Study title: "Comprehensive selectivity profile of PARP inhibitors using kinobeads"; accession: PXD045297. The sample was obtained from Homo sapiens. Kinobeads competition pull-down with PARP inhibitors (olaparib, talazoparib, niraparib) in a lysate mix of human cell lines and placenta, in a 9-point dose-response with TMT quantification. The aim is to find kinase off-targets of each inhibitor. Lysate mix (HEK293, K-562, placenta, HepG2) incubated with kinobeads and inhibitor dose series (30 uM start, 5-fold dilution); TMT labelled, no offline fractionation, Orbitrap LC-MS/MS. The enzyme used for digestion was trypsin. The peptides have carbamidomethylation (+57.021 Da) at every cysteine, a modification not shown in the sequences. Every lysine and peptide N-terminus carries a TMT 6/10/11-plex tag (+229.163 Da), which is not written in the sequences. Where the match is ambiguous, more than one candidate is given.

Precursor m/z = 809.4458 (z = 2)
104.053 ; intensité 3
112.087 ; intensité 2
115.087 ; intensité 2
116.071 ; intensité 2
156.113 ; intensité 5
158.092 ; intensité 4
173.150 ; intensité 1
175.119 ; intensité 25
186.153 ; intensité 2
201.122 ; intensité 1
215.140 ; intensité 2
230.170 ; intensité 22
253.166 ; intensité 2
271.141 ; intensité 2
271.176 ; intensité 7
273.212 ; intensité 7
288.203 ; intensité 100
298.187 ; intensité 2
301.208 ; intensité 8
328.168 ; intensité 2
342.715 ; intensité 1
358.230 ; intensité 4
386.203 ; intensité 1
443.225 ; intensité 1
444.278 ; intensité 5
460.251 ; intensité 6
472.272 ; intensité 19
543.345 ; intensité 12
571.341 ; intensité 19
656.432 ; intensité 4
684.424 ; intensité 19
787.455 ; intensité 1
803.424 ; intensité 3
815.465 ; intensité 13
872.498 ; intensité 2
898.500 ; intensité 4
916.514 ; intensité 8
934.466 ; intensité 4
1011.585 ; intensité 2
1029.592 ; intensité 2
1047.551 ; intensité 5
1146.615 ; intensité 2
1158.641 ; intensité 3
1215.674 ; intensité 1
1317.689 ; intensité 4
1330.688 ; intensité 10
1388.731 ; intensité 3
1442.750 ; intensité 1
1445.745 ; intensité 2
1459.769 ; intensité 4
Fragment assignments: 175.119 y1 +R, 288.203 y2 +I, 460.251 y4 +GD, 803.424 y7 +TLE, 934.466 y8 +M, 1047.551 y9 +L, 1146.615 y10 +V, 1317.689 y12 +GN, 301.208 b1 +A, 358.230 b2 +G, 472.272 b3 +N, 571.341 b4 +V, 684.424 b5 +L, 815.465 b6 +M, 916.514 b7 +T, 1029.592 b8 +L, 1158.641 b9 +E, 1330.688 b11 +GD, 158.092 y1-NH3, 271.176 y2-NH3, 386.203 y3-NH3, 443.225 y4-NH3, 898.500 b7-H2O, 1011.585 b8-H2O, 273.212 a1, 444.278 a3, 543.345 a4, 656.432 a5, 215.140 TL internal, 271.141 GNV internal, 104.053 imm M, 112.087 imm R-NH3, 230.170 cleaved tag
Likeliest peptide: AGNVLMTLEGDIR - 0.99
Chemical formula: C66[13C]4H121N18[15N]O22S
Precursor error: +0.7 ppm
Intensity explained: 90%
Bond coverage: 11 of 12
Source protein: Serine/threonine-protein kinase 10 (STK10, O94804)
Location: 160-172
Species: Homo sapiens
Order taken from the database: G10-D11